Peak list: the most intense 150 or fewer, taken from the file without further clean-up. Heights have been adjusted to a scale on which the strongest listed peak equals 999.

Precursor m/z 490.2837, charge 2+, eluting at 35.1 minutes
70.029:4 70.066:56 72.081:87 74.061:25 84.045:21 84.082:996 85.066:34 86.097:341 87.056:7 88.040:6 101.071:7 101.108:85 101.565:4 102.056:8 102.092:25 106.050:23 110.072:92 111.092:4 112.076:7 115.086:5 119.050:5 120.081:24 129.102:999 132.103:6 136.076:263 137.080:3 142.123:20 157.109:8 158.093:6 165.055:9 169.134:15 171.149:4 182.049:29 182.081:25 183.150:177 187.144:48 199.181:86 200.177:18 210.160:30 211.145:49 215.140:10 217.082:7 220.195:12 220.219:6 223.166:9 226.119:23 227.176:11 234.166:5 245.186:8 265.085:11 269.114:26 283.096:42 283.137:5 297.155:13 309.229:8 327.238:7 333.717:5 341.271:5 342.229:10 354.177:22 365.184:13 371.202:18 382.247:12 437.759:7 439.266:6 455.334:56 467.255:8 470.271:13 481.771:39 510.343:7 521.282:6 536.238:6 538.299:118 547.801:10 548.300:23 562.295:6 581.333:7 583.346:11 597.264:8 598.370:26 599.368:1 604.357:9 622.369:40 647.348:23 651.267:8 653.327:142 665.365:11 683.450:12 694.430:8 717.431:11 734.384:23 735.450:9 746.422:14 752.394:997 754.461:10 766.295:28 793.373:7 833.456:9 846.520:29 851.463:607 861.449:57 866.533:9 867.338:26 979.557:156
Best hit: KVVDRIYS
Assignment confidence: 99%
Close rivals: n/a
Mods: none; Chemical formula: C44H74N12O13; Calculated monoisotopic mass: 978.5498 Da; Mass error: +3.1 ppm; Intensity explained: 63%; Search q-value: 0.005; From protein: Abnormal spindle-like microcephaly-associated protein (ASPM, Q8IZT6); Position in protein: 3394-3401; Measured neutral mass: 978.553 Da; Residues the ladder does not order: none
Annotation: 106.050: y1; 269.114: y2; 538.299: y4; 653.327: y5; 752.394: y6; 851.463: y7; 327.238: b3; 598.370: b5; 437.759: b7(2+); 88.040: y1-18; 734.384: y6-18; 833.456: y7-18; 210.160: b2-18; 211.145: b2-17; 309.229: b3-18; 694.430: b6-17; 101.108: a1; 200.177: a2; 481.771: precursor-17(2+); 979.557: precursor; 371.202: internal-VDR; 470.271: internal-VVDR; 72.081: immonium V; 84.082: immonium K-17; 86.097: immonium L/I; 136.076: immonium Y; 137.080: immonium Y iso1; 599.368: b5 iso1

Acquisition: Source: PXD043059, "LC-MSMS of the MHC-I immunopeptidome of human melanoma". The sample derives from Homo sapiens. Recorded for this sample: extract: MHC class I immunoprecipitated peptides. Data were acquired on peptides that had not been treated with a protease. The mass spectrometer used for acquisition was orbitrap.